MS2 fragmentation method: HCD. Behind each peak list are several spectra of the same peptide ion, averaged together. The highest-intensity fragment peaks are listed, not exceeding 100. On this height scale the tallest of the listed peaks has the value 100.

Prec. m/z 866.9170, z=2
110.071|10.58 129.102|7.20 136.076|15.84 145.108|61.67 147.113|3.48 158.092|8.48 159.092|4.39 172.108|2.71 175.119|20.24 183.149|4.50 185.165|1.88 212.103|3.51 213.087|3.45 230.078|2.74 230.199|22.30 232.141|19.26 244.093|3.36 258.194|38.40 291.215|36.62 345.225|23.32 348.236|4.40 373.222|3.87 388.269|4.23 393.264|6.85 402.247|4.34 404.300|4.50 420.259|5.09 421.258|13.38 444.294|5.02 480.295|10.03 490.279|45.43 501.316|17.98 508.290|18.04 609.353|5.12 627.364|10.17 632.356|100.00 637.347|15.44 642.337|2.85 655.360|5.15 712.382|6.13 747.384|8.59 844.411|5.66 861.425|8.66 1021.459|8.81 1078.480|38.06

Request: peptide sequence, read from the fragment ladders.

With a charge of 2+, the precursor at m/z 866.9170 amounts to 1731.819 Da as a neutral molecule.

y ions in order from the C-terminus, measured from water plus a proton (19.018):
y1 175.119: +156.101 = R
y2 232.141: +57.022 = G
y3 345.225: +113.084 = L/I
y4 444.294: +99.069 = V
y5 501.316: +57.022 = G
y6 632.356: +131.040 = M
y7 747.384: +115.028 = D
y8 861.425: +114.041 = N
y? 1021.459: +160.034 = a gap, perhaps C + G
y? 1078.480: +57.021 = G
MH+ - last y ion: 654.35 = an unresolved gap

b series, N-terminal residue first, counted from a proton (1.007):
b1 258.194: +257.187 = L/I with the terminal +144.10
b2 421.258: +163.064 = Y
b3 508.290: +87.032 = S
b4 655.360: +147.070 = F
b5 712.382: +57.022 = G

The steps fix (itraq4)-LYSFG<160.034>NDMGVLGR, where a mass stands for residues that they leave open. L stands for leucine or isoleucine, which have the same mass.

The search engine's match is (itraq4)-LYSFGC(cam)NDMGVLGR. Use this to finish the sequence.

- C(cam): calculated 160.031, observed 160.034
Total: 1731.819 Da calculated, 1731.819 Da from the precursor.

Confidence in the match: 0.99
What each peak is: 136.08 is immonium Y; 145.11 is whole tag; 158.09 is y1-NH3; 175.12 is y1; 230.08 is ND internal; 230.20 is a1; 232.14 is y2; 258.19 is b1; 345.23 is y3; 393.26 is a2; 421.26 is b2; 444.29 is y4; 480.30 is a3; 490.28 is b3-H2O; 501.32 is y5; 508.29 is b3; 627.36 is a4; 632.36 is y6; 637.35 is b4-H2O; 655.36 is b4; 712.38 is b5; 747.38 is y7; 861.43 is y8; 1021.46 is y9; 1078.48 is y10